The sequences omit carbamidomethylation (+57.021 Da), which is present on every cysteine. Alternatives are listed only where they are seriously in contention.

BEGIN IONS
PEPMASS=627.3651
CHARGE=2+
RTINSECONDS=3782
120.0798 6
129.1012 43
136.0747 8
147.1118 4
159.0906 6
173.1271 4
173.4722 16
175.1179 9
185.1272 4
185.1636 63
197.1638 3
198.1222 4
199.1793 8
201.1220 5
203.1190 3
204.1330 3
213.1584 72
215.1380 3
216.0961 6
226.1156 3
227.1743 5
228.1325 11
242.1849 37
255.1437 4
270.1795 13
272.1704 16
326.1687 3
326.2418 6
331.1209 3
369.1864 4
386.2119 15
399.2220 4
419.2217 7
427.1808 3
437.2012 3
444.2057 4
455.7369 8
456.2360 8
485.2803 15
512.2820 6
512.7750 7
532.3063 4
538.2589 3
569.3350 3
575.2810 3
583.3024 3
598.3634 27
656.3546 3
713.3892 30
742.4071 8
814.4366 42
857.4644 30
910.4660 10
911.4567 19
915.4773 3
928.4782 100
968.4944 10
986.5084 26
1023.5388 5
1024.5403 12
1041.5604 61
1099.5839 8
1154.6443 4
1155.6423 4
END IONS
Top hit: VLINTDLVNPR (99%)
Mods: none
Elemental formula: C55H96N16O17
Error: +1.4 ppm
Explained intensity: 67%
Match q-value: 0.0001
Peak labels: [(928.4782, "y8+"), (213.1584, "b2+"), (185.1636, "a2+"), (1041.5604, "y9+"), (814.4366, "y7+"), (713.3892, "y6+"), (598.3634, "y5+"), (911.4567, "y8-NH3+"), (272.1704, "y2+"), (485.2803, "y4+"), (386.2119, "y3+"), (1024.5403, "y9-NH3+"), (228.1325, "IN internal"), (910.4660, "y8-H2O+"), (175.1179, "y1+"), (199.1793, "LI-CO internal"), (456.2360, "y8-H2O++ iso1"), (455.7369, "y8-H2O++"), (512.7750, "y9-NH3++"), (326.2418, "b3+"), (512.2820, "y9-H2O++"), (216.0961, "NT internal"), (227.1743, "LI internal"), (369.1864, "y3-NH3+"), (444.2057, "INTD internal"), (1155.6423, "y10+ iso1"), (1154.6443, "y10+"), (255.1437, "y2-NH3+"), (656.3546, "b6+"), (331.1209, "NTD internal")]

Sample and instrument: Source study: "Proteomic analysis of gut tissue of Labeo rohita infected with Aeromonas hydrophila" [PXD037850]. The sample originates from Labeo rohita. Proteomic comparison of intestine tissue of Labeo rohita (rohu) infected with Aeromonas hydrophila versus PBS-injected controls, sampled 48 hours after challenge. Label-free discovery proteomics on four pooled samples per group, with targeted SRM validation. Conditions of this sample: material: intestine tissue; treatment: vehicle (PBS injection); time: 48 hours post infection. Proteolysis was carried out with trypsin. How were the spectra acquired? On Orbitrap Fusion, using HCD.